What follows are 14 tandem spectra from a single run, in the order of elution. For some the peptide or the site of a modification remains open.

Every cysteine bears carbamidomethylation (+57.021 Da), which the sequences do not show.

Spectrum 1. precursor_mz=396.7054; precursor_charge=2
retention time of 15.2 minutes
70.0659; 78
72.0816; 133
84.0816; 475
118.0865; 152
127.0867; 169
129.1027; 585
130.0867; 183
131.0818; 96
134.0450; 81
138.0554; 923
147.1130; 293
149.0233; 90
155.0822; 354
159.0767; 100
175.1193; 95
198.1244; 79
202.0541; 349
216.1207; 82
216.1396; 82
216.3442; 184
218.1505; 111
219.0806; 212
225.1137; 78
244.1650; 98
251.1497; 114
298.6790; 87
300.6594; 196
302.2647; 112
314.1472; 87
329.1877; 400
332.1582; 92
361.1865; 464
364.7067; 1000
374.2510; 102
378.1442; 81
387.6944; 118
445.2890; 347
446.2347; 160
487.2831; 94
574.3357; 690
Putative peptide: AM[Oxidation]EAARK, 85% / M[Oxidation]AEARAK, 5%
The fragments do not clearly separate these candidates.
Peak annotations for the first candidate: 364.7067 (precursor-CH4SO^2+) | 574.3357 (y5) | 129.1027 (y1-H2O) | 84.0816 (immonium K-NH3) | 361.1865 (y6^2+) | 329.1877 (y6-CH4SO^2+) | 155.0822 (b2-CH4SO) | 445.2890 (y4) | 147.1130 (y1) | 219.0806 (b2) | 130.0867 (y1-NH3) | 374.2510 (y3)

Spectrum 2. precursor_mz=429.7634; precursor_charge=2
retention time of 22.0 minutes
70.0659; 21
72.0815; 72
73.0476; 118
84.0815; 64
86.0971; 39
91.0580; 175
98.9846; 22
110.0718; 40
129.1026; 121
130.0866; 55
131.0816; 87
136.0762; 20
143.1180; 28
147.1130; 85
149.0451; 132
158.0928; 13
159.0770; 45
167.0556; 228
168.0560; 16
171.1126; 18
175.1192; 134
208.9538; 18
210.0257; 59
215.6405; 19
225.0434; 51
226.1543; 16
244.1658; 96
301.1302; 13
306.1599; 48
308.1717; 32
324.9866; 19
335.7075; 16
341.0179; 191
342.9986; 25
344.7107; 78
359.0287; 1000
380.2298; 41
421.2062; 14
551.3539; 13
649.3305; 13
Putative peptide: VAHYLKK, 60%
Peak annotations: 129.1026 (y1-H2O) | 147.1130 (y1) | 344.7107 (y5^2+) | 72.0815 (immonium V) | 84.0815 (immonium K-NH3) | 130.0866 (y1-NH3) | 380.2298 (y6^2+) | 110.0718 (immonium H) | 86.0971 (immonium L/I) | 308.1717 (b3) | 143.1180 (a2) | 136.0762 (immonium Y) | 171.1126 (b2) | 551.3539 (y4)

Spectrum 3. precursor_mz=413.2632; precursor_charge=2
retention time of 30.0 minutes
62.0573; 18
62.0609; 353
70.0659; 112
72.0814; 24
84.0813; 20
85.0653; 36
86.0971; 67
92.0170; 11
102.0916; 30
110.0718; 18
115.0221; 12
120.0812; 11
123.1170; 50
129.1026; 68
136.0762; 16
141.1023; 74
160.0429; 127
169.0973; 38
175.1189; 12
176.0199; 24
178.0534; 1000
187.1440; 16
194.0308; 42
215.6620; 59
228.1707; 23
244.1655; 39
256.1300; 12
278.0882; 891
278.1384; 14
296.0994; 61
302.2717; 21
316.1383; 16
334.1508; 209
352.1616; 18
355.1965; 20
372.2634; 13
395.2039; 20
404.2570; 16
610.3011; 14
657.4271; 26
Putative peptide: PASVVKPK, 60%
Peak annotations: 70.0659 (immonium P) | 141.1023 (a2) | 129.1026 (y1-H2O) | 244.1655 (y2) | 169.0973 (b2) | 657.4271 (y6) | 72.0814 (immonium V) | 355.1965 (b4) | 84.0813 (immonium K-NH3) | 404.2570 (precursor-H2O^2+) | 372.2634 (y3) | 256.1300 (b3)

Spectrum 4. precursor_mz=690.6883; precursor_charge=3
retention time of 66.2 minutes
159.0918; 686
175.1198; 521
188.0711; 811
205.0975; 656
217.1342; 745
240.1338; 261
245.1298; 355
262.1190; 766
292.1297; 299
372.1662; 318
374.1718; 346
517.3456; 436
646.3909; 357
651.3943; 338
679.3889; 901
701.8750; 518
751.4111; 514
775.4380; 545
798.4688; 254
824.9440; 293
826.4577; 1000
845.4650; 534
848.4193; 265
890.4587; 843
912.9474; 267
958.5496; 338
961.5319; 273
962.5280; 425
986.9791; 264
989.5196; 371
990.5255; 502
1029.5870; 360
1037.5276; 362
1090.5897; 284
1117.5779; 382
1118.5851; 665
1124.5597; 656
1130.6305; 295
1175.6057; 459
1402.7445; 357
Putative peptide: MSTTFVGNTTAIQEVWKR selected as M+1, 90%
Peak annotations: 159.0918 (immonium W) | 845.4650 (y6) | 175.1198 (y1) | 701.8750 (y12^2+) | 751.4111 (y13^2+) | 1029.5870 (y8) | 1402.7445 (y12) | 958.5496 (y7) | 292.1297 (a3) | 1130.6305 (y9) | 824.9440 (y14^2+)

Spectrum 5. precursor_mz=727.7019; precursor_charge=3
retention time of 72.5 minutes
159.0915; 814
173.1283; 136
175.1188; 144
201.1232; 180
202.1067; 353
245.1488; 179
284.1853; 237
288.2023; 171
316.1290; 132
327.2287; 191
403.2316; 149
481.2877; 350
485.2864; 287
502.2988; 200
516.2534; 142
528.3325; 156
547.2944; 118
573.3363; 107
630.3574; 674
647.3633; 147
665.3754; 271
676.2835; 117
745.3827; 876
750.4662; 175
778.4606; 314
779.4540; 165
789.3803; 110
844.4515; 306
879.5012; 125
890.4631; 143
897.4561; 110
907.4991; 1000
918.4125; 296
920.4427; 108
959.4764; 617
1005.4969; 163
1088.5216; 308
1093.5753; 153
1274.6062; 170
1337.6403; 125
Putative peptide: QRPVPSIEWEDVDGAVDRL, 99%
Peak annotations: 907.4991 (b8) | 745.3827 (y7) | 159.0915 (immonium W) | 630.3574 (y6) | 959.4764 (y9) | 481.2877 (b4) | 778.4606 (b7) | 1088.5216 (y10) | 844.4515 (y8) | 665.3754 (b6) | 502.2988 (y4) | 201.1232 (internal SI) | 750.4662 (a7) | 288.2023 (y2) | 1274.6062 (y11) | 1093.5753 (b9) | 403.2316 (y3) | 647.3633 (b6-H2O) | 890.4631 (b8-NH3) | 173.1283 (internal SI-CO) | 316.1290 (internal EW) | 1337.6403 (b11) | 879.5012 (a8) | 547.2944 (b9^2+) | 573.3363 (y5)

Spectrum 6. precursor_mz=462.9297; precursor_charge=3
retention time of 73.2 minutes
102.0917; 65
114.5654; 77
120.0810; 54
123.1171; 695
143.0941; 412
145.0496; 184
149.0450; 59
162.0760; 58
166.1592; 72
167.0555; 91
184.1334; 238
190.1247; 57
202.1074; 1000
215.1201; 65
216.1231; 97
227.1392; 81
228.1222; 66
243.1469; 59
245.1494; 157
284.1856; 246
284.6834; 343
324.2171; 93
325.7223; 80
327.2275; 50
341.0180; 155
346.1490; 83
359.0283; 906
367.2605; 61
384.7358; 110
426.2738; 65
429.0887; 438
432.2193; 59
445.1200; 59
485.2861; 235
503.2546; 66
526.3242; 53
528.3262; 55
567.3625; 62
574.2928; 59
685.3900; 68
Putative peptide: VPILAFTAAADAAR, 60%
Peak annotations: 503.2546 (y5) | 574.2928 (y6) | 432.2193 (y4) | 120.0810 (immonium F)

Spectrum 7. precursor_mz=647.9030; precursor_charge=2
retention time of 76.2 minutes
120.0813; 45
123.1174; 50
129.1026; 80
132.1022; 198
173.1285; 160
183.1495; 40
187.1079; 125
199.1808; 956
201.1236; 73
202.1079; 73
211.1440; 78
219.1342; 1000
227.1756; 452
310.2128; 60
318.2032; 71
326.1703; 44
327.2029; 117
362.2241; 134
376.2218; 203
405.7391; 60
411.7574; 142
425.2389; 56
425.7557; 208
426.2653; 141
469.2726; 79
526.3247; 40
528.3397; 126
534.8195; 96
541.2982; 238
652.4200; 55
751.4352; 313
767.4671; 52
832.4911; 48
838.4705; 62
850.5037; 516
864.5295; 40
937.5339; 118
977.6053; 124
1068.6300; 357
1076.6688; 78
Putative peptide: ILPTKVDPLVSL, 99%
Peak annotations: 219.1342 (y2) | 199.1808 (a2) | 227.1756 (b2) | 1068.6300 (y10) | 541.2982 (internal PTKVD) | 132.1022 (y1) | 528.3397 (y5) | 187.1079 (internal VS) | 977.6053 (b9) | 327.2029 (internal PTK) | 534.8195 (y10^2+) | 211.1440 (internal LP) | 1076.6688 (b10) | 201.1236 (y2-H2O) | 318.2032 (y3) | 310.2128 (internal PLV) | 425.2389 (internal VDPL) | 767.4671 (b7) | 326.1703 (internal DPL) | 183.1495 (internal LP-CO)

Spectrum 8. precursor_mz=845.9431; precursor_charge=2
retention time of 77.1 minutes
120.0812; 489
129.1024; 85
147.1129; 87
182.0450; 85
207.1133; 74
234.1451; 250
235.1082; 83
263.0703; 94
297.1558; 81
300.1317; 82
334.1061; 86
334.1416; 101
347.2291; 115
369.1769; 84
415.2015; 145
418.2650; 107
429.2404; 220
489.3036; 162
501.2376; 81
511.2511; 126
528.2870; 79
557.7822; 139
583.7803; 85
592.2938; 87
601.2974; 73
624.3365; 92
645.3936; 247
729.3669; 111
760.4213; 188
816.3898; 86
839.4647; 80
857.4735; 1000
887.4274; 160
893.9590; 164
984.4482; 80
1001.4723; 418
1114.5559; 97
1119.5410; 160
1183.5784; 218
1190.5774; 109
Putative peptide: TATEEEARREVLASK selected as M+1, 35%
Peak annotations: 234.1451 (y2) | 418.2650 (y4) | 147.1129 (y1) | 129.1024 (y1-H2O)

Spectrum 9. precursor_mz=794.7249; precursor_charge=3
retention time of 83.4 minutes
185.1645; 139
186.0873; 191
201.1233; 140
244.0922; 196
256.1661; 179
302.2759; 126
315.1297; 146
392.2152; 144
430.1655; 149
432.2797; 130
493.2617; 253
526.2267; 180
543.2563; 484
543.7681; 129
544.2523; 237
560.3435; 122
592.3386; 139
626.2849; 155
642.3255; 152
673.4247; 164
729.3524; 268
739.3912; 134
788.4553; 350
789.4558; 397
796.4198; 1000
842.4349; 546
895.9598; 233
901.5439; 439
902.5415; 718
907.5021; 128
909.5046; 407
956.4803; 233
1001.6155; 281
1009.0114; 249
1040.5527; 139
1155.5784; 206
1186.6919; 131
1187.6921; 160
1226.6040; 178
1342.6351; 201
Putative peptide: GVERDTAINEAADMLGFVTSGTK, 99%
Peak annotations: 796.4198 (y8) | 842.4349 (b8) | 543.2563 (b10^2+) | 909.5046 (y9) | 729.3524 (b7) | 493.2617 (y5) | 956.4803 (b9) | 1155.5784 (y11) | 1342.6351 (b13) | 244.0922 (internal NE) | 1226.6040 (y12) | 315.1297 (internal NEA) | 392.2152 (y4) | 201.1233 (internal VT) | 592.3386 (y6) | 1040.5527 (y10) | 739.3912 (y7)

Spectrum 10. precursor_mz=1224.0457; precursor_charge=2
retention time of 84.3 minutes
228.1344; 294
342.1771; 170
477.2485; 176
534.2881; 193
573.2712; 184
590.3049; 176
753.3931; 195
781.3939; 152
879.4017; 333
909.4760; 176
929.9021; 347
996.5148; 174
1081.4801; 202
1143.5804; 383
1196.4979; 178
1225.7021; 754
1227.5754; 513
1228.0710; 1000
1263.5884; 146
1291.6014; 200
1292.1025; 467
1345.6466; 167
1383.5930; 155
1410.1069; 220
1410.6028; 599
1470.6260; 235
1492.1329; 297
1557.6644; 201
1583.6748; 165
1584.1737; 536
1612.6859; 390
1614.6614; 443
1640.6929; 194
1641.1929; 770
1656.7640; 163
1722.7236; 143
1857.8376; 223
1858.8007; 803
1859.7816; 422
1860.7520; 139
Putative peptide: FTLGGNPFGSSWDAMSEETQASK, 60%
Peak annotations: 879.4017 (y8) | 1081.4801 (y10) | 534.2881 (y5) | 573.2712 (b6-NH3) | 1196.4979 (y11)

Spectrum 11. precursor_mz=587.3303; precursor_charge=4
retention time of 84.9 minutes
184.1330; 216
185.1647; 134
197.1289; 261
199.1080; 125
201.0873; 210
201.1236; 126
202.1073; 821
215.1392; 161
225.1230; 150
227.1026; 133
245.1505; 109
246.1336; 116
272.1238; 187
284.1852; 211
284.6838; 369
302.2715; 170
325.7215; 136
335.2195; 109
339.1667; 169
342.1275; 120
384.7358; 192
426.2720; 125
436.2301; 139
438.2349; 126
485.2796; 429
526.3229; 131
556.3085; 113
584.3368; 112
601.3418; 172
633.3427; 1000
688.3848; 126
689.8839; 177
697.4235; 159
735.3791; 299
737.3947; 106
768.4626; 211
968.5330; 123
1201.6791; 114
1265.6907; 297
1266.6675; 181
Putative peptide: VLKAN[Deamidated]GLAAEIPEDLYM[Oxidation]LIKK, 85%
Peak annotations: 633.3427 (y10^2+) | 1265.6907 (y10) | 768.4626 (b8) | 384.7358 (b8^2+) | 272.1238 (internal AAE) | 689.8839 (y11^2+) | 601.3418 (y10-CH4SO^2+) | 697.4235 (b7) | 185.1647 (a2) | 968.5330 (b10) | 342.1275 (internal PED) | 1201.6791 (y10-CH4SO) | 584.3368 (b6)

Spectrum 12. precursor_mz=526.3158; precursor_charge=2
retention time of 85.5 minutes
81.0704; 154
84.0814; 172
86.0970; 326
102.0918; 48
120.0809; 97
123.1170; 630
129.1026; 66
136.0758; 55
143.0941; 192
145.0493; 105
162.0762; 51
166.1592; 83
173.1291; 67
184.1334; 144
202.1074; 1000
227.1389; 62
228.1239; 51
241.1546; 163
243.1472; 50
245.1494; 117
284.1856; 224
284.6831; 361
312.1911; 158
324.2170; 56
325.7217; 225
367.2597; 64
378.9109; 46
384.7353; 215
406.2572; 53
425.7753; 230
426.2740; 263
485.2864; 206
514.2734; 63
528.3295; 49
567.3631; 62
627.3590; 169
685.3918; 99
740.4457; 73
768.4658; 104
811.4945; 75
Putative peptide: [Formyl]-LVAIIQNPR, 55%
Peak annotations: 86.0970 (immonium L/I) | 627.3590 (y5) | 241.1546 (b2) | 312.1911 (b3) | 811.4945 (y7) | 740.4457 (y6) | 514.2734 (y4)

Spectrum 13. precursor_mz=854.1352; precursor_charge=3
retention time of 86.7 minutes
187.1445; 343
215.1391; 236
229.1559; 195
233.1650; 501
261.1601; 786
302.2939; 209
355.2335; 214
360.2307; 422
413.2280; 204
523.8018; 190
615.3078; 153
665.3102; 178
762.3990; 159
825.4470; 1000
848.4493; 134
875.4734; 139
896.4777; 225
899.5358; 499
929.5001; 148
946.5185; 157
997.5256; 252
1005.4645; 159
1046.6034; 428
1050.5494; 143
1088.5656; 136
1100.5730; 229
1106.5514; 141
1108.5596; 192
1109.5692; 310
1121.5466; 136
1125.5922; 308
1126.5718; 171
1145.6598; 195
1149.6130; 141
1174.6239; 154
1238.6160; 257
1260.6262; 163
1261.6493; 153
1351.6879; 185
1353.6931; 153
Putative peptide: LFVVDQYIVKEVQTAPLEDVPR selected as M+2, 90%
Peak annotations: 825.4470 (y7) | 261.1601 (b2) | 233.1650 (a2) | 360.2307 (b3) | 1109.5692 (y10-NH3 M+1) | 1125.5922 (y10) | 997.5256 (y9) | 896.4777 (y8) | 413.2280 (y7^2+) | 1108.5596 (y10-NH3) | 1353.6931 (y12) | 615.3078 (y5) | 1050.5494 (y18^2+) | 1149.6130 (y20^2+)

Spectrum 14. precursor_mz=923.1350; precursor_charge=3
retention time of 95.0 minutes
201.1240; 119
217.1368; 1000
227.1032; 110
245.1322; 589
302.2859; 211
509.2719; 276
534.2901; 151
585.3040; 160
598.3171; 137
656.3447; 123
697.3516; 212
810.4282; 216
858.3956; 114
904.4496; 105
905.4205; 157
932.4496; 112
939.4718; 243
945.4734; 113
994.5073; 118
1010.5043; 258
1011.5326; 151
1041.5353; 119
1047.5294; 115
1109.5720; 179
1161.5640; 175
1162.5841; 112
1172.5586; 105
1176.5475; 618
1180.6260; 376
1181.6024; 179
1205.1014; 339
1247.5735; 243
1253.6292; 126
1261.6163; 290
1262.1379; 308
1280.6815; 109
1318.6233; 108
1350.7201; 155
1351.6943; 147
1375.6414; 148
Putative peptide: MIISNDLDDAAEKAVAVAEIYSQATK selected as M+1, 90%
Peak annotations: 217.1368 (a2) | 245.1322 (b2) | 1180.6260 (y11) | 1205.1014 (y23^2+) | 1261.6163 (y24^2+) | 1010.5043 (y9) | 939.4718 (y8) | 810.4282 (y7) | 697.3516 (y6) | 1109.5720 (y10) | 1161.5640 (y22^2+) | 1350.7201 (y13) | 534.2901 (y5) | 201.1240 (internal IS) | 1162.5841 (y11-H2O)

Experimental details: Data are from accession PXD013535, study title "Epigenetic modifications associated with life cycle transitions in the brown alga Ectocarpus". organism=Ectocarpus siliculosus. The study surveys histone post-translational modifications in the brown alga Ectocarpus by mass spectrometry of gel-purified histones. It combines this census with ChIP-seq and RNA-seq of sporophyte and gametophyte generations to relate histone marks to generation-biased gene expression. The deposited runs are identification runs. Recorded for this sample: strain: Ec32; material: histones from isolated nuclei; extract: acid-extracted histones, SDS-PAGE gel band, protease digest. Proteins were digested with trypsin. Precursors were fragmented using HCD; instrument: Q Exactive HF-X.